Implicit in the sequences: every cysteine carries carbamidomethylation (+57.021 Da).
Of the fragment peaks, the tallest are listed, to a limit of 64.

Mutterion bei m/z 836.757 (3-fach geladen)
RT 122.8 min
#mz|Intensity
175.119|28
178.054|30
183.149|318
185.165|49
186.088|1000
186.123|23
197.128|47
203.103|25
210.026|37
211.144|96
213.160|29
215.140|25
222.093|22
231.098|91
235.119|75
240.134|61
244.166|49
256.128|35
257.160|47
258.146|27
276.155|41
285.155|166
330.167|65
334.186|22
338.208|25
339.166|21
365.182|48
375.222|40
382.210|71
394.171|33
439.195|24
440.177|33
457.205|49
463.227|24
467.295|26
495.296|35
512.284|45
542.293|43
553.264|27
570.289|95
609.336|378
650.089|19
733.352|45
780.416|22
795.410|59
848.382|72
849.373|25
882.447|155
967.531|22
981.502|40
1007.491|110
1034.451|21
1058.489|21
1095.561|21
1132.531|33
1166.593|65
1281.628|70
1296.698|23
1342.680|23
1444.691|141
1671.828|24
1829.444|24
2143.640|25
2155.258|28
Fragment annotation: 183.149 internal PI-CO; 186.088 b2+; 197.128 internal VP; 211.144 internal PI; 235.119 internal PH; 256.128 internal PGT; 257.160 a3+; 258.146 y2-H2O+; 276.155 y2+; 285.155 b3+; 334.186 internal PHV; 365.182 b4-NH3+; 375.222 y3+; 382.210 b4+; 457.205 internal PGTSN; 463.227 internal PHVE; 467.295 a5+; 495.296 b5+; 512.284 y4+; 570.289 internal PGTSNI; 609.336 y5+; 795.410 y6+; 882.447 y7+; 981.502 y8+; 1007.491 y18++; 1095.561 y9+; 1166.593 y10+; 1281.628 y11+; 1342.680 b13+; 1444.691 y12+; 1671.828 y14+
Proposed peptide: ANVPIPGTSNIYDANVSWPHVEK
Confidence in the match: 99%
Modified residues: none | Calculated monoisotopic mass: 2507.2445 Da | Cleavages seen: 16 of 22 | Protein's organism: Leishmania tarentolae | Neutral mass: 2507.249 Da | Residues the ladder does not order: A1-N2, P6-S9, N10-I11, E22-K23

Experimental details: Organisms in this study: Leishmania tarentolae and Trypanosoma cruzi cruzi. Digestion of the proteins employed trypsin. Instrument: Q Exactive, HCD.